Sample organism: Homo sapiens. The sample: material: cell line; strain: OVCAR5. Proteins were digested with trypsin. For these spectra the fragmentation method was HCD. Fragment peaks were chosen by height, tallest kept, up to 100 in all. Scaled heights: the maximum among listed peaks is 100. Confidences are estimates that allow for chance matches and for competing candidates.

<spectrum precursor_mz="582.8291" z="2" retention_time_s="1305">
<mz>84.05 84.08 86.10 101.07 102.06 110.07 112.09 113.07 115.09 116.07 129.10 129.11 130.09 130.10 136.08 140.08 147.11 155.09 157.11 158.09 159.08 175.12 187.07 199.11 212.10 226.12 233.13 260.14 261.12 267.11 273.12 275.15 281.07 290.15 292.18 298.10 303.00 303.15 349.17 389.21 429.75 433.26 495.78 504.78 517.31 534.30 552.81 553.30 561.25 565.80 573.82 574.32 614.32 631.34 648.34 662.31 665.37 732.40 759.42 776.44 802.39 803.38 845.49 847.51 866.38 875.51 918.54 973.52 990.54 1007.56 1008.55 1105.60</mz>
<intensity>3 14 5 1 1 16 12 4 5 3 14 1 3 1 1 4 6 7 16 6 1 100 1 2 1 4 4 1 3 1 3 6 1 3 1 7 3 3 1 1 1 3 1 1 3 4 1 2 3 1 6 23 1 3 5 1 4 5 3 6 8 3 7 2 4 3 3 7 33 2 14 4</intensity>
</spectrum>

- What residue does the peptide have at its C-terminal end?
  Arginine, i.e. R.

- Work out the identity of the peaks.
  175.12 (y1 +R); 290.15 (y2 +D); 389.21 (y3 +V); 517.31 (y4 +K); 631.34 (y5 +N); 732.40 (y6 +T); 845.49 (y7 +L); 1008.55 (y8 +Y); 504.78 (y8(2+)); 433.26 (b3 +RYL); 534.30 (b4 +T); 648.34 (b5 +N); 776.44 (b6 +K); 875.51 (b7 +V); 990.54 (b8 +D); 495.78 (b8(2+)); 157.11 (y1-H2O); 158.09 (y1-NH3); 273.12 (y2-NH3); 614.32 (y5-NH3); 303.15 (b2-NH3); 759.42 (b6-NH3); 429.75 (b7-NH3(2+)); 973.52 (b8-NH3); 129.11 (a1); 292.18 (a2); 847.51 (a7); 573.82 (precursor-H2O(2+)); 574.32 (precursor-NH3(2+)); 84.08 (imm(K-NH3)); 86.10 (imm(L/I)); 112.09 (imm(R-NH3)); 136.08 (imm(Y))

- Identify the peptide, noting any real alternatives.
  RYLTNKVDR
P(correct): 99%

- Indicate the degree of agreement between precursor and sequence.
  From the calculated m/z, 582.8278, an error of +2.2 ppm follows.

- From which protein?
  Phosphoribosylformylglycinamidine synthase (PFAS, O15067), residues 678 to 686.

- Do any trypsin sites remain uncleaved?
  2, located after R1 and K6.